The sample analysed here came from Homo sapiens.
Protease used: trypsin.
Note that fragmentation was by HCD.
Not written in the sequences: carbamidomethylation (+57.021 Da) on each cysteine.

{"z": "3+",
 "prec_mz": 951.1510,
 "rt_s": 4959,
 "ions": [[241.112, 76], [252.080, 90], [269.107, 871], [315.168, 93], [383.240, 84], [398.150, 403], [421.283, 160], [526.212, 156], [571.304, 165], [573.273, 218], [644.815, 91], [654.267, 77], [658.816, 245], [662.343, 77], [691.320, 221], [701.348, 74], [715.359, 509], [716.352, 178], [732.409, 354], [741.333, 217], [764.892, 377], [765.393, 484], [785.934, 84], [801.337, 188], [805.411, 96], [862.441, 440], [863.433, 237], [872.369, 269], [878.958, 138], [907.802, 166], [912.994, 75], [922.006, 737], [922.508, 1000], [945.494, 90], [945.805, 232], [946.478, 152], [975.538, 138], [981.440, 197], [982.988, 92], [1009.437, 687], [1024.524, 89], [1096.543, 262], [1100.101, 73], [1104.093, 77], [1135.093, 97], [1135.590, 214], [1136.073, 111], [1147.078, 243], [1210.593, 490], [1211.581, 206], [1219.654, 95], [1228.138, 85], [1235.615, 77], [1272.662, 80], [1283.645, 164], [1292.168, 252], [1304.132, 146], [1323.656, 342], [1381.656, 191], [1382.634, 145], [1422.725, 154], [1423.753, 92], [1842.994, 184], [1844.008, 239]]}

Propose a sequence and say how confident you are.
- MHEQQFAHPPLLVLNSFGPHGMHVK (prob. 0.99)

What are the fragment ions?
a2: 241.112
b2: 269.107
int LNS: 315.168
y3: 383.240
b3: 398.150
int PPLL: 421.283
b4: 526.212
y5: 571.304
b5: 654.267
b11 2+: 658.816
y12 2+: 662.343
b12 2+: 715.359
b13 2+: 764.892
b13 2+ 13C: 765.393
b6: 801.337
y7: 805.411
y8: 862.441
b7: 872.369
y17-H2O 2+: 912.994
y17 2+: 922.006
y17 2+ 13C: 922.508
a8: 981.440
b8: 1009.437
y10: 1096.543
y11: 1210.593
y23-NH3 2+: 1283.645
y23 2+: 1292.168
y12: 1323.656
y13: 1422.725
y17: 1842.994
y17 13C: 1844.008

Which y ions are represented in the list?
y3, y5, y7, y8, y10, y11, y12, y13, y17 and y23.

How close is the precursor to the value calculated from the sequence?
That is an error of +3.6 ppm, since the calculated m/z is 951.1476.

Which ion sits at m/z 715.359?
The ion b12 2+ accounts for m/z 715.359: the first 12 residues (MHEQQFAHPPLL), charge 2+.

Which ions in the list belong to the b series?
b2, b3, b4, b5, b6, b7, b8, b11, b12 and b13.